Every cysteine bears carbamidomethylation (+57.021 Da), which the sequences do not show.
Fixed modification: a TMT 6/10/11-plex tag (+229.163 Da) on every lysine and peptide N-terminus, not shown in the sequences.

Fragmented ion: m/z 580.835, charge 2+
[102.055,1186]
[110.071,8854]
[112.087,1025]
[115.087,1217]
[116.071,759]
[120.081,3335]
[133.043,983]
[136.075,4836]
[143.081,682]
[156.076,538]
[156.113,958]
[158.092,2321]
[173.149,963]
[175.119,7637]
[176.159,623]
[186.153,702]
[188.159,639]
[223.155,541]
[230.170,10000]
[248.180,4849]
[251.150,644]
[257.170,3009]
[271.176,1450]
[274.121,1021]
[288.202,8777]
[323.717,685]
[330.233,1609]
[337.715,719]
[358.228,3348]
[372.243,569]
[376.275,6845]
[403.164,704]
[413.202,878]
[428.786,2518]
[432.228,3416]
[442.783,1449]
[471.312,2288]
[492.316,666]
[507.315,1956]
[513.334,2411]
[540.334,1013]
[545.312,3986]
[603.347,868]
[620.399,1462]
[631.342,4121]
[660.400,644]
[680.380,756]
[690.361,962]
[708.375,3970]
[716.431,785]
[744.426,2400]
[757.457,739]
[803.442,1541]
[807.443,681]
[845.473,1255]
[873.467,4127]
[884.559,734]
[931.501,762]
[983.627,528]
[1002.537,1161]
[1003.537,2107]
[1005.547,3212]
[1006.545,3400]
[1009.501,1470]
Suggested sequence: QLCLELR 0.99
PTMs: only the fixed ones | Chemical formula: C47[13C]4H90N13[15N]O14S | Matched intensity: 41% | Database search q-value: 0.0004 | Protein match: Growth/differentiation factor 6 (Gdf6, P43028) | Protein's organism: Mus musculus | Neutral mass: 1159.655 Da | Stretches of unproven order: none
Peaks accounted for: y1 +R at 175.119 | y2 +L at 288.202 | y5 +CLE at 690.361 | y6 +L at 803.442 | b1 +Q at 358.228 | b2 +L at 471.312 | b3 +C at 631.342 | b4 +L at 744.426 | b5 +E at 873.467 | y1-17 at 158.092 | y2-17 at 271.176 | a1 at 330.233 | a3 at 603.347 | a4 at 716.431 | a5 at 845.473 | internal CLE at 403.164 | imm. E at 102.055 | imm. R-17 at 112.087 | imm. C(cam) at 133.043 | cleaved tag at 230.170
Apparently also in the isolation window: SDLYVSDAFHK (3+, m/z 580.65): y1 at 376.275 | b2 at 432.228 | y2 at 513.334 | b3 at 545.312 | y3 at 660.400 | b4 at 708.375 | b5 at 807.443 | b7 at 1009.501

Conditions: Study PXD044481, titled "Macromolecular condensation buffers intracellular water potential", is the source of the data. This one is from Mus musculus. The sample: material: primary lung fibroblasts; tmt channels: control, hypoosmotic, hyperosmotic, low temperature, high temperature (duplicates) mixed in one run. enzyme=trypsin. Spectra from Q Exactive, fragmentation method HCD.